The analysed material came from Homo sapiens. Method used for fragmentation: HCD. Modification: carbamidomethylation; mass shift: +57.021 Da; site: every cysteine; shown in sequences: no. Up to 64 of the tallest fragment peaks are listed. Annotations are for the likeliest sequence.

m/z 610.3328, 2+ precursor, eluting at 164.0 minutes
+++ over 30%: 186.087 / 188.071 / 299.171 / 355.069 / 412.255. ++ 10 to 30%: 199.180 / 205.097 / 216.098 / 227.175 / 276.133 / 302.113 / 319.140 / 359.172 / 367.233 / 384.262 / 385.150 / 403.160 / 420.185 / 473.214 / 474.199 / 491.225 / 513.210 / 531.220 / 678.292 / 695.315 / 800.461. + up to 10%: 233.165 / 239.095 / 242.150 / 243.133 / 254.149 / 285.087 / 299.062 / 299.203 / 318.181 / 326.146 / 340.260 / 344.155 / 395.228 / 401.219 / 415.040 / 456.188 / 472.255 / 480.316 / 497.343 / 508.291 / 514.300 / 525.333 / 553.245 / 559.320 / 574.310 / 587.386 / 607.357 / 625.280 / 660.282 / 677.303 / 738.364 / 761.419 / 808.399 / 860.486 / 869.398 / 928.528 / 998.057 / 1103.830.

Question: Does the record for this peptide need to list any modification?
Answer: No modifications to list.

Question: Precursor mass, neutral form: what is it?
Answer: Mass (neutral) 1218.651 Da, computed as (m/z − 1.00728) × 2.

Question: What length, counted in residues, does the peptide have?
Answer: 11 residues.

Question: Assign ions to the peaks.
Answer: {"y1": 205.097, "y2": 319.140, "y3": 420.185, "y4": 491.225, "y6": 695.315, "y7": 808.399, "b2": 186.087, "b3": 299.171, "b4": 412.255, "b8": 800.461, "y2-NH3": 302.113, "y3-NH3": 403.160, "y4-H2O": 473.214, "y4-NH3": 474.199, "y5-NH3": 531.220, "y6-H2O": 677.303, "y6-NH3": 678.292, "b4-NH3": 395.228, "a4": 384.262, "internal-LL-CO": 199.180, "internal-TN": 216.098, "internal-LL": 227.175, "internal-QL": 242.150, "internal-FGA": 276.133, "internal-IFG": 318.181, "internal-LLI": 340.260, "internal-GATN": 344.155}

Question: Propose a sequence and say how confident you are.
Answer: GQLLIFGATNW (confidence 99%)

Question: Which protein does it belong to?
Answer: Protein RCC2 (RCC2, Q9P258), residues 104 to 114.